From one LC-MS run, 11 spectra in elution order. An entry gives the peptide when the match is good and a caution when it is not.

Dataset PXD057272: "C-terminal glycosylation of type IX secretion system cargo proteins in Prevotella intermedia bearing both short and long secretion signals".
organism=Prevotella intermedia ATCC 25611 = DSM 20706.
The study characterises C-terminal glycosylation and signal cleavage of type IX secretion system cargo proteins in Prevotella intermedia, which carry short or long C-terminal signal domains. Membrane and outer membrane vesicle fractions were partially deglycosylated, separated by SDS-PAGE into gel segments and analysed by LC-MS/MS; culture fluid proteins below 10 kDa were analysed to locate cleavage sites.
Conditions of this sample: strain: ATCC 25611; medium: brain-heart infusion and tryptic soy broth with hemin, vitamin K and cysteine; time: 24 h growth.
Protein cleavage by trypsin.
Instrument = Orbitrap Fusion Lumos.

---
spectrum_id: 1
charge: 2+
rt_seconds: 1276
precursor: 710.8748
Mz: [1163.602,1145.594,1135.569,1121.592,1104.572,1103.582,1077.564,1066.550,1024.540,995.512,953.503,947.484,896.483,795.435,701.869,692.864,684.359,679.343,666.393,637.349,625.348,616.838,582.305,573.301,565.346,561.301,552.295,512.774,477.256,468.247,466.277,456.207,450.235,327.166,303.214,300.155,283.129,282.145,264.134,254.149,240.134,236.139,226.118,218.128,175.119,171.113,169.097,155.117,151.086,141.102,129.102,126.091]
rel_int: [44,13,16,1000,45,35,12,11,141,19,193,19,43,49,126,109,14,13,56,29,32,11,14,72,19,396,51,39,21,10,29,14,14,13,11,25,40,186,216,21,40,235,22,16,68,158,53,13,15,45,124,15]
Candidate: [+42.0106]-EKPAGTETVYKR
Match confidence: 0.90
Not ruled out: none close
Precursor mass error: -0.5 ppm
Backbone bonds with an ion: 11 of 11
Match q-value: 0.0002
Precursor neutral mass: 1419.735 Da
Fragment annotation: 141.102 internal PA-28; 169.097 internal PA; 175.119 y1; 226.118 internal PAG; 282.145 b2-18; 283.129 b2-17; 300.155 b2; 303.214 y2; 327.166 internal PAGT; 450.235 b4-18; 456.207 internal PAGTE; 466.277 y3; 468.247 b4; 477.256 y8(2+); 512.774 y9(2+); 552.295 y10-18(2+); 561.301 y10(2+); 565.346 y4; 616.838 y11-17(2+); 625.348 y11(2+); 666.393 y5; 701.869 p-18(2+); 795.435 y6; 896.483 y7; 953.503 y8; 1024.540 y9; 1103.582 y10-18; 1104.572 y10-17; 1121.592 y10

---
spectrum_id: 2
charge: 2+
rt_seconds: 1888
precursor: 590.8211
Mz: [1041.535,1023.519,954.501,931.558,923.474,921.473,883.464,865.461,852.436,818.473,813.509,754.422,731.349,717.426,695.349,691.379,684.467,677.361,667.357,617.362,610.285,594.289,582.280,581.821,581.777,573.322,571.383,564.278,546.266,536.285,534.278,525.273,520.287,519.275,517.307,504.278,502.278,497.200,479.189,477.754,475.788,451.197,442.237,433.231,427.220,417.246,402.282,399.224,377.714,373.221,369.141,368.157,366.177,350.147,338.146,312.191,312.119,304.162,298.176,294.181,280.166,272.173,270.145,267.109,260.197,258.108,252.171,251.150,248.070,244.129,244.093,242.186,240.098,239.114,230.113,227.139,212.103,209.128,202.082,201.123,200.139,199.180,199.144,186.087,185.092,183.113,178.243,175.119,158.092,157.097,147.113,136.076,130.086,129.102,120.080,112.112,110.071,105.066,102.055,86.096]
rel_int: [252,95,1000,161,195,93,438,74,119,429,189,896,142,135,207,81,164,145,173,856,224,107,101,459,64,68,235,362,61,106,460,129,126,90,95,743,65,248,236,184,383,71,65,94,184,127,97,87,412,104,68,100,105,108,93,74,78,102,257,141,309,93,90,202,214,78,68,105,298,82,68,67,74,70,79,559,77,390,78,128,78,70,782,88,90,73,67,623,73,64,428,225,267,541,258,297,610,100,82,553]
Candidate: [+26.0157]-ISAEHLSIER
Match confidence: 0.90
Not ruled out: none close
Precursor mass error: +2.4 ppm
Backbone bonds with an ion: 9 of 9
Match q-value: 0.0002
Precursor neutral mass: 1179.628 Da
Fragment annotation: 86.096 imm L/I; 102.055 imm E; 110.071 imm H; 112.112 a1; 158.092 y1-17; 175.119 y1; 183.113 internal LS-18; 199.144 a2; 201.123 internal LS; 209.128 b2-18; 227.139 b2; 239.114 internal EH-28; 251.150 internal HL; 267.109 internal EH; 280.166 b3-18; 298.176 b3; 304.162 y2; 338.146 internal AEH; 377.714 y6(2+); 399.224 a4; 417.246 y3; 427.220 b4; 433.231 y7-18(2+); 442.237 y7(2+); 477.754 y8(2+); 504.278 y4; 536.285 a5; 546.266 b5-18; 564.278 b5; 617.362 y5; 677.361 b6; 754.422 y6; 865.461 y7-18; 883.464 y7; 954.501 y8; 1023.519 y9-18; 1041.535 y9

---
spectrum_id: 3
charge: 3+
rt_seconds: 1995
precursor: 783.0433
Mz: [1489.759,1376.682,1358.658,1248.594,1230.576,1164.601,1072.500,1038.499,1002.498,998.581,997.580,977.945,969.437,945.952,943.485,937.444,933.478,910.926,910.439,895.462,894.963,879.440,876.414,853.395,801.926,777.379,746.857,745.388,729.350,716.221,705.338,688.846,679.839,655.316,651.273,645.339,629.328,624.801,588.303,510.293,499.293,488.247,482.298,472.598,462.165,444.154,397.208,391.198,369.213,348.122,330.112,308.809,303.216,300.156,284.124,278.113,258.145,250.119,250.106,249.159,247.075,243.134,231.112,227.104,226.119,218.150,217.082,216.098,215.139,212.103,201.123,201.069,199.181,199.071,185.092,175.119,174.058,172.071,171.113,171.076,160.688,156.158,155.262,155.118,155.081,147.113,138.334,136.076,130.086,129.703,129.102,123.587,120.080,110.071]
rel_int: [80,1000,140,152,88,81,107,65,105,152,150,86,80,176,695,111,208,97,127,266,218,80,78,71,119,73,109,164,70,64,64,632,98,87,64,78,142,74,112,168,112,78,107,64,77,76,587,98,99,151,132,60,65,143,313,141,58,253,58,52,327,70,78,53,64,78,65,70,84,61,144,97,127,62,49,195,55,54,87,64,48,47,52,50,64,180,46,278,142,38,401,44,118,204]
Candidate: MDTNPGELIPEEYRKP[+15.9949]GEGAK
Match confidence: 0.35
Not ruled out: none close
Precursor neutral mass: 2346.108 Da
Fragment annotation: 129.102 y1-18; 130.086 y1-17; 136.076 imm Y; 147.113 y1; 201.123 y2-17; 218.150 y2; 247.075 b2; 258.145 y3-17; 284.124 internal PGE; 300.156 internal GEL; 330.112 b3-18; 348.122 b3; 397.208 internal PGEL; 444.154 b4-18; 462.165 b4; 510.293 internal PGELI; 679.839 y12-18(2+); 688.846 y12(2+); 745.388 y13(2+); 801.926 y14(2+); 894.963 y16(2+); 895.462 y16(2+) M+1; 943.485 y17(2+); 1358.658 y12-18; 1376.682 y12; 1489.759 y13

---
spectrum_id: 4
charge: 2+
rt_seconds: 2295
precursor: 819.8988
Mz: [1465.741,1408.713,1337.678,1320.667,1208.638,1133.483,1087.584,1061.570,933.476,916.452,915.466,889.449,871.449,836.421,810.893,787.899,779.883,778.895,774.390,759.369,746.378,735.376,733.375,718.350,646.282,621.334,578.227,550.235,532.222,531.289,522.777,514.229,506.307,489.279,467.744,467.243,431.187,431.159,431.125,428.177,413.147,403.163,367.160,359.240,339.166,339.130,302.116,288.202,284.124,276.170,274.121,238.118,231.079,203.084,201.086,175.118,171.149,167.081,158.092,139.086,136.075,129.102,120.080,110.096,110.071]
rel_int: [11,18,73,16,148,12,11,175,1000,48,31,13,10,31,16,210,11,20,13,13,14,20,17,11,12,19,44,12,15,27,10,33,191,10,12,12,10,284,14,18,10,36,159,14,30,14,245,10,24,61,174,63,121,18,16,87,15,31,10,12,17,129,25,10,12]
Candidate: [+26.0157]-M[+15.9949]GAEFKPTNDFALR
Match confidence: 0.90
Not ruled out: none close
Precursor mass error: -2.5 ppm
Backbone bonds with an ion: 13 of 13
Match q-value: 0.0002
Source protein: Hemin receptor (CTM53_00270, A0AAJ3VD80)
Residues: 415-428
Precursor neutral mass: 1637.783 Da
Fragment annotation: 120.080 imm F; 158.092 y1-17; 167.081 b2-64; 175.118 y1; 201.086 internal AE; 203.084 a2; 231.079 b2; 238.118 b3-64; 274.121 a3; 276.170 internal FK; 288.202 y2; 302.116 b3; 359.240 y3; 367.160 b4-64; 403.163 a4; 413.147 b4-18; 428.177 internal PTND; 431.159 b4; 467.243 y8(2+); 467.744 y8(2+) M+1; 489.279 y4-17; 506.307 y4; 514.229 b5-64; 522.777 y9-17(2+); 531.289 y9(2+); 550.235 a5; 578.227 b5; 621.334 y5; 646.282 internal PTNDFA; 718.350 y6-17; 733.375 y13(2+); 735.376 y6; 787.899 p-64(2+); 810.893 p-18(2+); 836.421 y7; 915.466 y8-18; 916.452 y8-17; 933.476 y8; 1061.570 y9; 1133.483 b10; 1208.638 y10; 1320.667 y11-17; 1337.678 y11; 1408.713 y12; 1465.741 y13

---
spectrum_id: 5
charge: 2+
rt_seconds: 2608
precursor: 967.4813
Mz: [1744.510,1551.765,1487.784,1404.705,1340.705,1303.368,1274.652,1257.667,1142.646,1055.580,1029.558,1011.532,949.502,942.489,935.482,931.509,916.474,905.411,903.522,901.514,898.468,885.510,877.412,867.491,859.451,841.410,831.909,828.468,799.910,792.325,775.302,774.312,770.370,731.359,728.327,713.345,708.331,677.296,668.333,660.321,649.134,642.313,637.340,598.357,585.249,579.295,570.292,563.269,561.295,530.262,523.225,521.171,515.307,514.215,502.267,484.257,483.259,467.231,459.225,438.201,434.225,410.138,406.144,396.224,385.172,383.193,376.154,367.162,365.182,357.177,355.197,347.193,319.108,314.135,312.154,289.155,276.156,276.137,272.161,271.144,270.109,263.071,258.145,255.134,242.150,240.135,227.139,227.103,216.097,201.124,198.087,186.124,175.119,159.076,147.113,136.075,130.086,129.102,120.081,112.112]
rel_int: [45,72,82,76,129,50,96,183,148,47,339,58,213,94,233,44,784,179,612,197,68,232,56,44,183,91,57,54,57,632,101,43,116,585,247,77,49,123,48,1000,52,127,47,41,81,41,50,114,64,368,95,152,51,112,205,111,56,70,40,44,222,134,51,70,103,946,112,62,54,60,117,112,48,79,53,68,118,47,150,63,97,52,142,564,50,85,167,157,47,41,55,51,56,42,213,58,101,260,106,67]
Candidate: [+26.0157]-LDQFM[+15.9949]DLIGKAPESAEK
Match confidence: 0.90
Not ruled out: none close
Precursor mass error: -1.2 ppm
Backbone bonds with an ion: 15 of 16
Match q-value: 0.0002
Precursor neutral mass: 1932.948 Da
Fragment annotation: 112.112 a1; 120.081 imm F; 129.102 y1-18; 130.086 y1-17; 147.113 y1; 159.076 internal SA; 186.124 internal GK; 227.103 internal PE; 227.139 a2; 255.134 b2; 258.145 y2-18; 263.071 internal M[+15.9949]D; 276.137 internal QF; 276.156 y2; 314.135 internal PES; 347.193 y3; 355.197 a3; 365.182 b3-18; 376.154 internal M[+15.9949]DL; 383.193 b3; 385.172 internal APES; 410.138 internal FM[+15.9949]D; 434.225 y4; 502.267 a4; 514.215 internal PESAE; 523.225 internal FM[+15.9949]DL; 530.262 b4; 563.269 y5; 642.313 y6-18; 660.321 y6; 677.296 b5; 713.345 y7-18; 728.327 b6-64; 731.359 y7; 774.312 b6-18; 775.302 b6-17; 792.325 b6; 831.909 y15-17(2+); 841.410 b7-64; 859.451 y8; 877.412 a7; 898.468 y9-18; 905.411 b7; 916.474 y9; 935.482 p-64(2+); 1029.558 y10; 1142.646 y11; 1257.667 y12; 1274.652 b11; 1340.705 y13-64; 1404.705 y13; 1487.784 y14-64; 1551.765 y14

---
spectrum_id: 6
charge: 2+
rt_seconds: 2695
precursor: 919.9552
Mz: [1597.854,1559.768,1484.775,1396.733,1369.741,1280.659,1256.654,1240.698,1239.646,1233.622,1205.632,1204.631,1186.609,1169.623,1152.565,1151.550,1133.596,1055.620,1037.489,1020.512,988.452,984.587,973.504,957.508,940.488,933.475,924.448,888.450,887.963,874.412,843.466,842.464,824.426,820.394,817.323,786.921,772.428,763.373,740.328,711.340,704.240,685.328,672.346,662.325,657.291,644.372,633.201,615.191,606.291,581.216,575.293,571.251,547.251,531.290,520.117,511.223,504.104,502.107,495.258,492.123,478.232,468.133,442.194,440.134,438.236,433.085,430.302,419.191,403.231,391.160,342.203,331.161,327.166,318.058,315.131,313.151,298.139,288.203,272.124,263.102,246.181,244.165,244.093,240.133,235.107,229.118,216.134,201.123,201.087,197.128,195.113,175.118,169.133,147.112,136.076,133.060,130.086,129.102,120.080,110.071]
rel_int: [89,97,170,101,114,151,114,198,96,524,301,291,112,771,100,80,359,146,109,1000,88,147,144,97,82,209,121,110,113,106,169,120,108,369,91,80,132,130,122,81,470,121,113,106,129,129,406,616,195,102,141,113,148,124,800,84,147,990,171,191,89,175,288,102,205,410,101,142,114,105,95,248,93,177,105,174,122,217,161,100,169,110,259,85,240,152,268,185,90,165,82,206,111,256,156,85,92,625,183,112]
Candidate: no reliable match
Precursor neutral mass: 1837.896 Da

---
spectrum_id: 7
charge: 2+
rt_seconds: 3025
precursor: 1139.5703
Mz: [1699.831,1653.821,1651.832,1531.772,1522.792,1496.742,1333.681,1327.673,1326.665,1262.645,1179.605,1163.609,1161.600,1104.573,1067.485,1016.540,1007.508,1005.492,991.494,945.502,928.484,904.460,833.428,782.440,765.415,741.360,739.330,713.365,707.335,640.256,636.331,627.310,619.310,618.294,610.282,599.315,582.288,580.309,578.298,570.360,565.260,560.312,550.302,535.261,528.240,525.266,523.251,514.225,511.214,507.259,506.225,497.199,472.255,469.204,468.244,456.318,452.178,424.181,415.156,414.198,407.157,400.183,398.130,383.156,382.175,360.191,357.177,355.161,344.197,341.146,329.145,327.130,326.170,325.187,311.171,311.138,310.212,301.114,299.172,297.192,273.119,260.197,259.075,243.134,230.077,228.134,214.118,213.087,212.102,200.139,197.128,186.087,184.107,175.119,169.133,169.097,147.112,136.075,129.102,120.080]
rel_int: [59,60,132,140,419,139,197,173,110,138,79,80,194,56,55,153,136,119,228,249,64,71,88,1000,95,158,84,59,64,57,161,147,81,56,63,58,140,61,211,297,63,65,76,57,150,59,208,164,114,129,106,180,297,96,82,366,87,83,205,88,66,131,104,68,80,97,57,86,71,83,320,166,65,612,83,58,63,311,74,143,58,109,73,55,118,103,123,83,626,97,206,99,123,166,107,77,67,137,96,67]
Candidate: unknown
Precursor neutral mass: 2277.126 Da

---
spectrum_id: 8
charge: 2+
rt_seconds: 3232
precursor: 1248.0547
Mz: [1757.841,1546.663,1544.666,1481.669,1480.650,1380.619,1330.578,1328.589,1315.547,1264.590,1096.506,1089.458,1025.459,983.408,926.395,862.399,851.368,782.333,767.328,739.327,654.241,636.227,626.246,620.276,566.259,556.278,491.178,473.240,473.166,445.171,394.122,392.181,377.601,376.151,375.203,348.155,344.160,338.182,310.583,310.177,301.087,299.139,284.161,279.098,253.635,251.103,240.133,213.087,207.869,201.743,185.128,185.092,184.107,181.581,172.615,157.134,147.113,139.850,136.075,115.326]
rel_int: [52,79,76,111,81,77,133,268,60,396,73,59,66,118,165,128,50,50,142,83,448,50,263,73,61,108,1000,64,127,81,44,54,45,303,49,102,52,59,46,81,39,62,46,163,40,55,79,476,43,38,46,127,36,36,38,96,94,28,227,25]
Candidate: AIPDYDYITDPAAYYE[+14.0157]M[+15.9949]YYK
Match confidence: 0.90
Not ruled out: none close
Precursor mass error: +0.9 ppm
Backbone bonds with an ion: 9 of 19
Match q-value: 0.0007
Precursor neutral mass: 2494.095 Da
Fragment annotation: 136.075 imm Y; 147.113 y1; 157.134 a2; 185.128 b2; 240.133 internal PAA; 310.177 y2; 376.151 internal PDY; 392.181 internal DYI; 394.122 internal DYD; 473.240 y3; 491.178 internal PDYD; 556.278 y4-64; 566.259 internal PAAYY; 620.276 y4; 654.241 internal PDYDY; 767.328 internal PDYDYI; 862.399 y6-64; 926.395 y6; 1025.459 y7-64; 1089.458 y7; 1096.506 y8-64; 1264.590 y10-64; 1328.589 y10; 1544.666 y12

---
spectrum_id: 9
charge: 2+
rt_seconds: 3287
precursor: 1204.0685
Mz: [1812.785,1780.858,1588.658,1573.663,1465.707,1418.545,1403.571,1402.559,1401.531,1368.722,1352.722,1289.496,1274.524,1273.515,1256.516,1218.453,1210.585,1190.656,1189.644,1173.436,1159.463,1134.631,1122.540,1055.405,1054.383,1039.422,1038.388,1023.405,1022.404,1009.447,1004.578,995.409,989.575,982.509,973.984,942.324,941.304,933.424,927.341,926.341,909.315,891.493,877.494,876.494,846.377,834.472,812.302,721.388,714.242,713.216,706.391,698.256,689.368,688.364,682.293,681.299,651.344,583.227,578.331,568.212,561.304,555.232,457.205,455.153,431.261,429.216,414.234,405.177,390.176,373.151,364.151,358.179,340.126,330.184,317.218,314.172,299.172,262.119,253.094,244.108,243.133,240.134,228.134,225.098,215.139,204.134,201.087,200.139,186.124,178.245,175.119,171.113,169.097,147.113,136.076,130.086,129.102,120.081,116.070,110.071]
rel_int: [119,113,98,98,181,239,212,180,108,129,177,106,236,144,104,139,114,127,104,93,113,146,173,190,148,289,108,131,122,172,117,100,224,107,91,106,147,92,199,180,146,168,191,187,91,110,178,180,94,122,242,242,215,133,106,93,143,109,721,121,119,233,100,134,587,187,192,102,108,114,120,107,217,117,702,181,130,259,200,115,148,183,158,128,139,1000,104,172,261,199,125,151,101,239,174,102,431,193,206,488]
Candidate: no confident match
Precursor neutral mass: 2406.122 Da

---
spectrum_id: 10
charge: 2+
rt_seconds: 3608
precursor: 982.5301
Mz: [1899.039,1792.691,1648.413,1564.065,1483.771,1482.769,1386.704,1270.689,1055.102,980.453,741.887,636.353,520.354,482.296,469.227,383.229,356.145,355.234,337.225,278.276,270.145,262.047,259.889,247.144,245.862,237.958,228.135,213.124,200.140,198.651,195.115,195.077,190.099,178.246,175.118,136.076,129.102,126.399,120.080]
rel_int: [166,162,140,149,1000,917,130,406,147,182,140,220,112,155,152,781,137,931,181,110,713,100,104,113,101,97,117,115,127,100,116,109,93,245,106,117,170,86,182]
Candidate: [+42.0106]-LGGIVPDPEEIVEALKDK
Match confidence: 0.35
Not ruled out: none close
Precursor neutral mass: 1963.046 Da
Fragment annotation: 129.102 y1-18; 195.115 b2-18; 213.124 b2; 228.135 internal GGI; 270.145 b3; 355.234 a4; 356.145 internal PEE; 383.229 b4; 469.227 internal PEEI; 482.296 b5; 741.887 y13(2+); 1270.689 y11; 1482.769 y13; 1483.771 y13 M+1

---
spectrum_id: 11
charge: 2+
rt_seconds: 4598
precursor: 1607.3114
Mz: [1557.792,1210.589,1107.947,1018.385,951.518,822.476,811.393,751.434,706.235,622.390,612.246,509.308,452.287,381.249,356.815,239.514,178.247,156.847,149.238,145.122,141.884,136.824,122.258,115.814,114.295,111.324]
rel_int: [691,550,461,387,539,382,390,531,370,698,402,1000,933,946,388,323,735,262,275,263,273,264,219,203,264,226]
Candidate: [+26.0157]-IGLAAGLEAEYQVSDIFSLSAGAIYSQQGTK
Match confidence: 0.40
Not ruled out: none close
Precursor neutral mass: 3212.608 Da
Fragment annotation: 381.249 b4; 452.287 b5; 509.308 b6; 622.390 b7; 751.434 b8; 811.393 y7; 822.476 b9; 951.518 b10; 1557.792 y15